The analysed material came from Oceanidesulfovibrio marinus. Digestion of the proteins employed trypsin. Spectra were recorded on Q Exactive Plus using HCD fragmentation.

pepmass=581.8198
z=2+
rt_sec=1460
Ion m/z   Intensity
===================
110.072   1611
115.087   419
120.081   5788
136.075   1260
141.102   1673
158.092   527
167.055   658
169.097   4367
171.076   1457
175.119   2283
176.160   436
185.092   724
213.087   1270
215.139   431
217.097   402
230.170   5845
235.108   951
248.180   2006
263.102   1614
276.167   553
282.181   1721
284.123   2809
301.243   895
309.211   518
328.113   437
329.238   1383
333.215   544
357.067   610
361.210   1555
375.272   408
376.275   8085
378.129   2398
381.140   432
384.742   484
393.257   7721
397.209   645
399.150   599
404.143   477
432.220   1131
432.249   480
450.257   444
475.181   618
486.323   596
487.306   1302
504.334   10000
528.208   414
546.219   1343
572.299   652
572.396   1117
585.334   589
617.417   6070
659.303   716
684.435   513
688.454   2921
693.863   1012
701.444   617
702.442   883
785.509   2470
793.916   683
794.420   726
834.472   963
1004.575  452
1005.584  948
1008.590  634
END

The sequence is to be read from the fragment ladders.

The precursor sits at m/z 581.8198 with charge 2+, so the neutral mass is 1161.625 Da.

y ladder, read from the C-terminal end, beginning with water plus a proton (19.018):
y1 376.275: +357.257 = K(+229.16)
y2 504.334: +128.059 = Q
y3 617.417: +113.083 = L/I
y4 688.454: +71.037 = A
y5 785.509: +97.055 = P
Taking the last y ion from MH+ leaves 377.12 = a stretch of undetermined residues

b fragments, read from the N-terminus, starting with one proton (1.007):
b2 263.102: +262.095 = perhaps D + F, or M + M (order unknown)
b3 378.129: +115.027 = D
b4 475.181: +97.052 = P
b5 546.219: +71.038 = A
b6 659.303: +113.084 = L/I
Interval from the last b ion to the full peptide (MH+ less H2O): 485.32 = perhaps K(+229.16) + Q (order unknown)

What the steps support is [262.095]DPALQK(+229.16); they leave the rest open. L stands for leucine or isoleucine, which have the same mass.

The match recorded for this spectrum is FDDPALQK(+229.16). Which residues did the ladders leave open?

FD accounts for the 262.095 gap (calc. 262.095).
Calculated mass 1161.623 Da; observed 1161.625 Da.

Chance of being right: 99%
Annotated peaks:
| m/z | ion |
|---|---|
| 376.28 | y1 |
| 504.33 | y2 |
| 617.42 | y3 |
| 688.45 | y4 |
| 785.51 | y5 |
| 393.26 | y5++ |
| 263.10 | b2 |
| 378.13 | b3 |
| 475.18 | b4 |
| 546.22 | b5 |
| 659.30 | b6 |
| 486.32 | y2-H2O |
| 487.31 | y2-NH3 |
| 384.74 | y5-NH3++ |
| 528.21 | b5-H2O |
| 235.11 | a2 |
| 141.10 | int PA-CO |
| 169.10 | int PA |
| 185.09 | int DP-CO |
| 213.09 | int DP |
| 282.18 | int PAL |
| 284.12 | int DPA |
| 328.11 | int DDP |
| 397.21 | int DPAL |
| 399.15 | int DDPA |
| 120.08 | imm F |
| 230.17 | tag ion |